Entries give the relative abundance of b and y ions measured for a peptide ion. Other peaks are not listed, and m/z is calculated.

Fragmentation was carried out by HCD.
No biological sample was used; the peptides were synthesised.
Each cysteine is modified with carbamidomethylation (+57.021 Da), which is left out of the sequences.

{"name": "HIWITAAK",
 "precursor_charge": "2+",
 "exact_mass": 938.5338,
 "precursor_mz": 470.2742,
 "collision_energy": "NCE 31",
 "Mz": [147.1128,218.1499,251.1503,289.1870,390.2347,397.2214,437.2296,503.3188,550.3137,651.3613,689.3981,722.3984,802.4822],
 "height": [82,29,100,16,40,5,19,19,18,4,87,12,22],
 "ann": ["y1","y2","b2","y3","y4","b7^2","b3","y5","b4","b5","y6","b6","y7"]}

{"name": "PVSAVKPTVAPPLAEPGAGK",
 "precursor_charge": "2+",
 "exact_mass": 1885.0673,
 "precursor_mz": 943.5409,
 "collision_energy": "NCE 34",
 "Mz": [147.1128,197.1284,204.1343,284.1605,355.1976,429.2456,454.2660,558.2882,629.3253,679.4138,936.5149,950.5670,1007.5520,1304.7208],
 "height": [13,23,16,29,83,100,50,11,5,6,60,17,9,28],
 "ann": ["y1","b2","y2","b3","b4","y5","b5","y6","y7","b7","y10","b10","y11","y14"]}

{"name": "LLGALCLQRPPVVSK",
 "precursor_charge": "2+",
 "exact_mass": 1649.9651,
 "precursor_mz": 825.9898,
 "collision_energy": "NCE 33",
 "Mz": [147.1128,227.1754,234.1448,284.1969,333.2133,355.2340,468.3181,529.3344,626.3872,628.3487,648.8765,684.3950,712.9058,769.4478,782.4883,869.4913,910.5469,1023.6309,1025.5924,1183.6616,1296.7456,1318.7664,1367.7827,1417.8348,1424.8042],
 "height": [51,54,90,40,25,42,9,6,54,6,15,6,32,19,29,9,33,36,47,100,52,18,6,25,56],
 "ann": ["y1","b2","y2","b3","y3","b4","b5","y5","y6","b6","y11^2","y12^2","y13^2","y14^2","y7","b8","y8","y9","b9","y10","y11","b12","y12","b13","y13"]}

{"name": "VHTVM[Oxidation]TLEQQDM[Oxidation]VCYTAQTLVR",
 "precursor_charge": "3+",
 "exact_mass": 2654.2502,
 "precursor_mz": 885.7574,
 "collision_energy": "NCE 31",
 "Mz": [175.1190,237.1346,274.1874,338.1823,343.1705,387.2714,399.7126,437.2507,476.2665,488.3191,584.2861,592.2924,605.8161,616.3777,685.3338,687.4148,736.8472,788.4625,798.4178,800.8765,927.4604,951.5258,1055.5190,1183.5776,1970.9310],
 "height": [100,16,22,9,6,28,6,1,11,28,35,4,3,13,16,21,2,78,14,4,10,35,16,5,3],
 "ann": ["y1","b2","y2","b3","b6^2","y3","b7^2","b4","y8^2","y4","b5","b10^2","y10^2","y5","b6","y6","y12^2","y7","b7","y13^2","b8","y8","b9","b10","y16"]}

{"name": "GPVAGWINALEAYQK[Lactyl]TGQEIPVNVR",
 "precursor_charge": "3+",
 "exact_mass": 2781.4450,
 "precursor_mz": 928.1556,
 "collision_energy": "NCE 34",
 "Mz": [155.0815,175.1190,254.1499,274.1874,292.6794,325.1870,382.2085,388.2303,487.2987,568.2878,584.3515,681.3719,697.4355,826.4781,866.4519,886.4543,954.5367,979.5359,1011.5582,1108.5786,1112.6058,1179.6157,1312.7219,1440.7805,1470.7375],
 "height": [10,28,10,7,3,8,5,8,3,10,100,7,28,20,6,4,6,5,34,4,32,6,13,3,3],
 "ann": ["b2","y1","b3","y2","y5^2","b4","b5","y3","y4","b6","y5","b7","y6","y7","b9","b16^2","y8","b10","y9","b11","y10","b12","y11","y12","b14"]}

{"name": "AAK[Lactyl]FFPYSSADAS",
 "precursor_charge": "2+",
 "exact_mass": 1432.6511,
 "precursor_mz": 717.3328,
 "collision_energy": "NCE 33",
 "Mz": [106.0499,143.0815,177.0870,292.1139,343.1976,367.6972,449.2289,490.2660,492.7449,537.2151,637.3344,734.3872,797.3312,897.4505,944.3996],
 "height": [5,6,15,4,100,8,2,30,2,1,45,20,18,7,3],
 "ann": ["y1","b2","y2","y3","b3","b6^2","b7^2","b4","b8^2","y6","b5","b6","y8","b7","y9"]}

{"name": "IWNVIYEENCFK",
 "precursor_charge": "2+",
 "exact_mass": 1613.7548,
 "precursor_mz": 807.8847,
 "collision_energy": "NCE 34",
 "Mz": [147.1128,294.1812,300.1707,414.2136,454.2119,513.2820,568.2548,697.2974,826.3400,989.4033,1102.4874,1201.5558,1315.5988],
 "height": [58,24,100,83,32,24,36,33,33,93,66,28,36],
 "ann": ["y1","y2","b2","b3","y3","b4","y4","y5","y6","y7","y8","y9","y10"]}

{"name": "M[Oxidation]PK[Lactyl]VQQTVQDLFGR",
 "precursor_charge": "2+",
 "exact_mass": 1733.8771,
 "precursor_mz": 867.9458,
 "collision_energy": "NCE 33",
 "Mz": [175.1190,232.1404,379.2088,445.2115,492.2929,544.2800,607.3198,735.3784,794.4281,834.4468,935.4945,1063.5531,1191.6117,1290.6801,1490.7961],
 "height": [44,11,11,39,34,18,21,18,9,25,43,49,100,79,21],
 "ann": ["y1","y2","y3","b3","y4","b4","y5","y6","y13^2","y7","y8","y9","y10","y11","y12"]}

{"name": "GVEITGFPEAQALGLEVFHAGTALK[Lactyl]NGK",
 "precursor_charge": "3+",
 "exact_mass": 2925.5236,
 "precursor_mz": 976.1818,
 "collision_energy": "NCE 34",
 "Mz": [147.1128,157.0972,204.1343,286.1397,318.1772,399.2238,466.2640,500.2715,518.2933,534.7935,557.2930,608.3276,631.3774,702.4145,704.3614,722.3832,803.4622,807.4359,860.4836,863.9780,899.4965,931.5207,963.5258,999.0444,1001.4938,1063.5657,1068.5796,1112.0920,1129.5524,1185.6262,1214.1370,1215.6481,1264.6608,1314.7164,1443.7590,1556.8431,1613.8646,1726.9486,1797.9857,1926.0443],
 "height": [9,86,12,100,32,16,4,10,36,3,7,4,15,11,10,3,6,13,42,8,6,44,5,18,3,3,42,76,2,7,8,40,11,20,27,11,56,24,15,3],
 "ann": ["y1","b2","y2","b3","y3","b4","y9^2","b5","y4","y10^2","b6","y11^2","y5","y6","b7","y13^2","y7","y15^2","y8","y16^2","y17^2","y9","y18^2","y19^2","b10","y20^2","y10","y21^2","b11","y22^2","y23^2","y11","y24^2","y12","y13","y14","y15","y16","y17","y18"]}

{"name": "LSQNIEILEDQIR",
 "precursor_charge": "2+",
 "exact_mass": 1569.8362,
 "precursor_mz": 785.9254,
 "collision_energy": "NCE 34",
 "Mz": [175.1190,201.1234,288.2030,329.1819,416.2616,443.2249,556.3090,1015.5419,1128.6259],
 "height": [25,12,18,16,2,51,6,100,49],
 "ann": ["y1","b2","y2","b3","y3","b4","b5","y8","y9"]}

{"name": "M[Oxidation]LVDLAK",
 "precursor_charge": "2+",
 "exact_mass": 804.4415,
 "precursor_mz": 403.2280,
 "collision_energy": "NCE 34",
 "Mz": [147.1128,218.1499,261.1267,331.2340,360.1952,446.2609,475.2221,545.3293,658.4134],
 "height": [100,72,16,47,5,58,6,63,12],
 "ann": ["y1","y2","b2","y3","b3","y4","b4","y5","y6"]}

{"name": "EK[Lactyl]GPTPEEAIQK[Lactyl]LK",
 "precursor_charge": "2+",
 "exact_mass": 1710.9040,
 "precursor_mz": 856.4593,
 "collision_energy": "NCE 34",
 "Mz": [147.1128,260.1969,330.1660,387.1874,460.3130,564.3190,588.3715,691.8799,701.4556,772.4927,901.5353,1030.5779,1127.6306,1228.6783,1325.7311,1382.7526],
 "height": [16,10,22,14,17,28,25,4,14,16,22,12,100,10,15,47],
 "ann": ["y1","y2","b2","b3","y3","y9^2","y4","y12^2","y5","y6","y7","y8","y9","y10","y11","y12"]}